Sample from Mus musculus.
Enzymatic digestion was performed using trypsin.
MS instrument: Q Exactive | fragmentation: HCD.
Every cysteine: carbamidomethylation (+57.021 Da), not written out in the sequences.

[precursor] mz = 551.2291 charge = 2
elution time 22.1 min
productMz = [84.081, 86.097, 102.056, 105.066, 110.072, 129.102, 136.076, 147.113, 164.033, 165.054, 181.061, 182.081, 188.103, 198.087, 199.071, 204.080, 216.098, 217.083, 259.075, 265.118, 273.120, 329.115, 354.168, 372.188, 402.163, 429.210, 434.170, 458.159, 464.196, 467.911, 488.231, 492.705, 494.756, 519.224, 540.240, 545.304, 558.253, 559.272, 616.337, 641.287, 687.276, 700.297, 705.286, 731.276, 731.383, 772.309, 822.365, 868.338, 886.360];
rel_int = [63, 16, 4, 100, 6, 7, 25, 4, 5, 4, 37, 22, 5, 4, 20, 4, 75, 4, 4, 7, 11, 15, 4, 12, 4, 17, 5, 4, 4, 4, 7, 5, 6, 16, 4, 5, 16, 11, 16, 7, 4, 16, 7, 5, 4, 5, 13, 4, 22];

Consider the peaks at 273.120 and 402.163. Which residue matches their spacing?
Gap of 129.043 observed, consistent with residue mass 129.043 for glutamate (E).

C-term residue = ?
Y, that is, tyrosine.

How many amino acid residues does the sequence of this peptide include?
Its length is 8 residues.

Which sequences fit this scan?
SQGEK(+114.04)EM(+15.99)Y
ID confidence: high
Also possible: none

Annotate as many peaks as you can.
m/z 102.056: imm. E
m/z 136.076: imm. Y
m/z 182.081: y1
m/z 188.103: a2
m/z 198.087: b2-H2O
m/z 199.071: b2-NH3
m/z 216.098: b2
m/z 265.118: y2-CH4SO
m/z 273.120: b3
m/z 329.115: y2
m/z 402.163: b4
m/z 429.210: int. GEK(+114.04)
m/z 458.159: y3
m/z 519.224: int. K(+114.04)EM(+15.99)
m/z 558.253: int. GEK(+114.04)E
m/z 700.297: y4
m/z 822.365: y6-CH4SO
m/z 886.360: y6

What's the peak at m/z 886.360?
m/z 886.360 is assigned as y6, that is, the last 6 residues (GEKEMY), charge 1+.

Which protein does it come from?
Actin-related protein 2/3 complex subunit 3 (Arpc3, Q9JM76), residues 89 to 96.

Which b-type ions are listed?
b2, b3 and b4.